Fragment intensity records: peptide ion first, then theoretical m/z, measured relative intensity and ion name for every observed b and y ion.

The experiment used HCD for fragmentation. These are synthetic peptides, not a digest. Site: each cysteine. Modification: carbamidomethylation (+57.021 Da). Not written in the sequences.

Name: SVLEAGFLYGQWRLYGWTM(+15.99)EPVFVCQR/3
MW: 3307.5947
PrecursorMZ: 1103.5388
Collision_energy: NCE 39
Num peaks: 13
175.119 48 y1
187.108 80 b2
300.192 34 b3
303.178 14 y2
429.234 8 b4
463.208 24 y3
562.277 18 y4
709.345 23 y5
808.413 11 y6
905.466 100 y7
1034.509 12 y8
1072.514 10 y16++
1374.170 29 b23++

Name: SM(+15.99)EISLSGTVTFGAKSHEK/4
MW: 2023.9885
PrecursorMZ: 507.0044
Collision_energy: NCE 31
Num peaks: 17
147.113 69 y1
235.075 35 b2
276.155 9 y2
364.117 43 b3
413.214 12 y3
452.238 10 y8++
477.201 30 b4
500.246 37 y4
502.762 83 y9++
552.296 60 y10++
564.233 62 b5
602.820 38 y11++
631.330 100 y12++
674.846 94 y13++
756.400 55 y7
903.468 50 y8
1004.516 58 y9

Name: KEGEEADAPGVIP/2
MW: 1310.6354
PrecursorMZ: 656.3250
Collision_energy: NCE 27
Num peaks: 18
116.071 89 y1
229.155 35 y2
415.680 2 b8++
444.209 2 b4
464.206 3 b9++
482.297 3 y5
492.717 17 b10++
542.251 29 b11++
573.251 2 b5
598.793 6 b12++
644.289 3 b6
759.316 6 b7
830.353 22 b8
927.405 1 b9
984.427 32 b10
997.484 1 y10
1083.495 100 b11
1196.579 58 b12

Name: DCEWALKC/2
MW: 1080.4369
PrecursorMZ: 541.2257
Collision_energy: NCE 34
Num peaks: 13
179.048 60 y1
276.065 66 b2
307.143 100 y2
339.176 1 y5++
405.107 40 b3
420.228 37 y3
483.712 3 y7++
491.265 43 y4
591.187 8 b4
662.224 13 b5
677.344 38 y5
775.308 2 b6
806.387 22 y6

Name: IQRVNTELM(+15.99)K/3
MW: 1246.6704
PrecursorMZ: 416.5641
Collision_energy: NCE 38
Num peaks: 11
147.113 81 y1
199.629 9 b3++
242.150 7 b2
294.148 68 y2
306.185 5 b5++
398.251 30 b3
407.232 30 y3
497.319 11 b4
567.800 8 y9++
611.362 24 b5
841.453 100 b7

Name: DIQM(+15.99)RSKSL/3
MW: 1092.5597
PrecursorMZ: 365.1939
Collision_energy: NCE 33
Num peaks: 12
132.102 77 y1
219.134 100 y2
229.118 12 b2
295.685 5 y5++
347.229 7 y3
369.202 23 y6++
433.232 43 y7++
489.774 4 y8++
590.362 14 y5
737.397 12 y6
865.456 5 y7
875.440 17 b7

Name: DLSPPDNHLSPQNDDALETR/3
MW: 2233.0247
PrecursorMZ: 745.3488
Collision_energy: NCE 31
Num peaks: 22
175.119 23 y1
229.118 68 b2
276.167 32 y2
316.150 22 b3
405.209 11 y3
518.293 16 y4
579.773 59 y10++
589.330 38 y5
623.289 9 y11++
704.357 25 y6
805.382 11 y14++
819.384 22 y7
862.895 4 y15++
911.422 44 y16++
933.427 36 y8
959.948 100 y17++
989.469 4 b9
1003.464 23 y18++
1076.501 4 b10
1158.539 42 y10
1245.571 35 y11
1358.655 10 y12

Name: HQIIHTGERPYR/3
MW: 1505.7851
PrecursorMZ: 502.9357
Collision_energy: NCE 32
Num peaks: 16
175.119 8 y1
266.125 22 b2
296.172 3 y4++
315.180 2 b5++
338.182 2 y2
379.209 4 b3
389.204 1 y6++
435.235 6 y3
439.728 4 y7++
492.293 3 b4
508.257 13 y8++
564.799 30 y9++
591.336 3 y4
621.341 100 y10++
685.370 95 y11++
878.448 3 y7

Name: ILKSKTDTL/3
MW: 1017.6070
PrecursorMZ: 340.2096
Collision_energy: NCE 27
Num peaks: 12
132.102 100 y1
227.175 26 b2
233.150 15 y2
393.740 10 b7++
396.727 19 y7++
442.302 4 b4
444.263 11 b8++
453.269 10 y8++
664.351 58 y6
671.445 5 b6
786.472 5 b7
792.446 17 y7

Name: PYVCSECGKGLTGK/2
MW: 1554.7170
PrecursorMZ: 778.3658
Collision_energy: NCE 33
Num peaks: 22
147.113 5 y1
204.134 12 y2
261.123 100 b2
305.182 22 y3
360.192 24 b3
475.287 21 y5
520.222 9 b4
569.736 2 b10++
598.774 15 y11++
603.382 6 y6
648.308 22 y12++
660.404 11 y7
729.839 11 y13++
820.435 18 y8
949.477 11 y9
1036.509 31 y10
1081.444 3 b9
1138.466 2 b10
1196.540 55 y11
1251.550 6 b11
1295.608 36 y12
1458.672 7 y13

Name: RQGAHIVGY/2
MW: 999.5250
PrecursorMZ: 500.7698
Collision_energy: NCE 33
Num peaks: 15
182.081 9 y1
239.103 10 y2
275.646 84 b5++
285.167 1 b2
332.188 40 b6++
338.171 5 y3
342.188 1 b3
381.722 9 b7++
410.233 5 b8++
413.226 12 b4
550.284 100 b5
588.314 1 y5
663.369 18 b6
762.437 2 b7
819.458 2 b8